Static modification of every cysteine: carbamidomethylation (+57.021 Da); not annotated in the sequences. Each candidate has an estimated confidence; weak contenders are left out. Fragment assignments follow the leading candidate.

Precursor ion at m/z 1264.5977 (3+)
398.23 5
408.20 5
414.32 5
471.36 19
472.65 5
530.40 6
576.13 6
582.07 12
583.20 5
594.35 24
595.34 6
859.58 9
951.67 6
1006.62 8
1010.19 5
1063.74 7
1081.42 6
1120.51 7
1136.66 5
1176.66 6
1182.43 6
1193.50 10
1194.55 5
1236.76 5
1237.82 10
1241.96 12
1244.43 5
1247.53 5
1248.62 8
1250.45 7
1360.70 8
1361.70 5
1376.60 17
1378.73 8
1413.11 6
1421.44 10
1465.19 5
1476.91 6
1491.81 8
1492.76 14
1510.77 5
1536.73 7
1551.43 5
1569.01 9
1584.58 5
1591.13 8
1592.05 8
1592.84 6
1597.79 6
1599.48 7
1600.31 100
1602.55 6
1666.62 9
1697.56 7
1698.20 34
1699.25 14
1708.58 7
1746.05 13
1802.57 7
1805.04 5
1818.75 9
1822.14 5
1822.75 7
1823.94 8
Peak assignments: y5 471.36 | y8 859.58 | y9 1006.62 | y12 1376.60 | y13 1491.81 | y22^2 1193.50 | y23^2 1250.45 | y28^2 1551.43 | y31^2 1698.20 | b3 398.23 | b5 594.35 | y27-H2O^2 1476.91 | b5 13C 595.34
Interpretation: YSM(ox)PVPMMNIINGGEHADNNVDIQEFM(ox)IQPVGAK (confidence 80%) or YSM(ox)PVPMM(ox)NIINGGEHADNNVDIQEFMIQPVGAK (confidence 5%)
Too few site-determining ions to place the modification firmly.
Protein match: Enolase (eno, P0A6Q1); Organism: Escherichia coli; Neutral mass: 3790.771 Da

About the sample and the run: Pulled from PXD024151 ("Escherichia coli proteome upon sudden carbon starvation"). The material is from Escherichia coli. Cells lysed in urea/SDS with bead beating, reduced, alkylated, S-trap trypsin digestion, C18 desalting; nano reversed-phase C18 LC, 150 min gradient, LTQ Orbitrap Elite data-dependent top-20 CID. The sample: material: cells. The peptides result from digestion with trypsin. Acquired on LTQ Orbitrap Elite with CID. Fragments were measured at unit resolution, so match them within 0.5 m/z.